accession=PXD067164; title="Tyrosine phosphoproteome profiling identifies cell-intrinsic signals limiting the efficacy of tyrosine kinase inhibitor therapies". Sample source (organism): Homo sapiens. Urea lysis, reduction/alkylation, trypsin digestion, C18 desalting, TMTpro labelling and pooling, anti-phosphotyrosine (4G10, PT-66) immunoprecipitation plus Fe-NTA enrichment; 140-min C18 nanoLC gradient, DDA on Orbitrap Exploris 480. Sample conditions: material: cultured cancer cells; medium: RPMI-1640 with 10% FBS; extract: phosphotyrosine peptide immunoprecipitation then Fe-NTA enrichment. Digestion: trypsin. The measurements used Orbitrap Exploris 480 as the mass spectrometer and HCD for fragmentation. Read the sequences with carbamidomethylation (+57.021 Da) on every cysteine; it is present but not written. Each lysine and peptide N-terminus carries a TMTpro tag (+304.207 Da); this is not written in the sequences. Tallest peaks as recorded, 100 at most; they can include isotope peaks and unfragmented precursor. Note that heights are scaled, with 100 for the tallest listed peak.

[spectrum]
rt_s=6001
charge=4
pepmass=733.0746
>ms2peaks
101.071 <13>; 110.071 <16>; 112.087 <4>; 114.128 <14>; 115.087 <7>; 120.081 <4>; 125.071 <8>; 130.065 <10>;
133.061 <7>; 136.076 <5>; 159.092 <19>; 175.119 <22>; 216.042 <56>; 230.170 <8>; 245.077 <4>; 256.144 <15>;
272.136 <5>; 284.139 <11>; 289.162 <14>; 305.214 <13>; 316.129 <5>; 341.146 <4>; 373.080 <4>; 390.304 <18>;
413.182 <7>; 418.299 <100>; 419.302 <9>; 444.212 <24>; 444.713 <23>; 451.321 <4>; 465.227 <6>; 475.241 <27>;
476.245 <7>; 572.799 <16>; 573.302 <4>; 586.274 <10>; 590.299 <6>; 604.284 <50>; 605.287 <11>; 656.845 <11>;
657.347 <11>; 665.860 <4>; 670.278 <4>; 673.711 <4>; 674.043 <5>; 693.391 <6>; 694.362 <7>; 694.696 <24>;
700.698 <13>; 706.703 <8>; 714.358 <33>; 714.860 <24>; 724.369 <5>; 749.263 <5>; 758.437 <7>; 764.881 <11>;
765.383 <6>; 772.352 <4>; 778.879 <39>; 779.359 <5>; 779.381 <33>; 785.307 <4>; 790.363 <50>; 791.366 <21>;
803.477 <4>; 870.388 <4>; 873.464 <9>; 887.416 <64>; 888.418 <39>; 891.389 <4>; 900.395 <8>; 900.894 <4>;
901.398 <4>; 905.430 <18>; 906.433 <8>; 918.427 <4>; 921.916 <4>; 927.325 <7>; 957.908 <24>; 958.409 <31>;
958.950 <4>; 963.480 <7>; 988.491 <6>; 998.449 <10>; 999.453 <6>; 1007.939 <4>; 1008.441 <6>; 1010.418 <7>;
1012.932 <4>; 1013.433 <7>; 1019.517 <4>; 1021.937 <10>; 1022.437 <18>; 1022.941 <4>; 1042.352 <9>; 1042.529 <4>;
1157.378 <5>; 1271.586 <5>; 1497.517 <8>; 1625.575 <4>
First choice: LPQDDDRPADEY(ph)DQPWEWNR
Confidence: high
Also possible: nothing close
Elemental formula: C119[13C]7H179N32[15N]2O45P
Theoretical neutral mass: 2928.2677 Da
Explained intensity: 76%
Bond coverage: 16 of 19
Order taken from the database: P2-D4, P8-A9
Identified fragments: 175.119 (y1), 289.162 (y2), 475.241 (y3), 604.284 (y4), 790.363 (y5), 887.416 (y6), 444.212 (y6++), 418.299 (b1), 758.437 (b4), 873.464 (b5), 988.491 (b6), 572.799 (b7++), 656.845 (b9++), 714.358 (b10++), 778.879 (b11++), 900.395 (b12++), 957.908 (b13++), 1021.937 (b14++), 272.136 (y2-NH3), 586.274 (y4-H2O), 772.352 (y5-H2O), 870.388 (y6-NH3), 998.449 (y7-NH3), 891.389 (b12-H2O++), 1012.932 (b14-H2O++), 1013.433 (b14-NH3++), 390.304 (a1), 245.077 (int. DE), 256.144 (int. PW-CO), 284.139 (int. PW), 316.129 (int. WE), 341.146 (int. PQD), 373.080 (int. EY(ph)), 413.182 (int. PWE), 101.071 (Imm-Q), 112.087 (Imm-R-NH3), 136.076 (Imm-Y), 159.092 (Imm-W), 216.042 (Imm-Y(ph)), 305.214 (intact tag), 419.302 (b1 iso1), 444.713 (y6++ iso1), 476.245 (y3 iso1), 573.302 (b7++ iso1), 605.287 (y4 iso1), 657.347 (b9++ iso1), 714.860 (b10++ iso1), 779.381 (b11++ iso1), 791.366 (y5 iso1), 888.418 (y6 iso1), 900.894 (b12++ iso1), 901.398 (b12++ iso2), 958.409 (b13++ iso1), 999.453 (y7-NH3 iso1), 1022.437 (b14++ iso1), 1022.941 (b14++ iso2)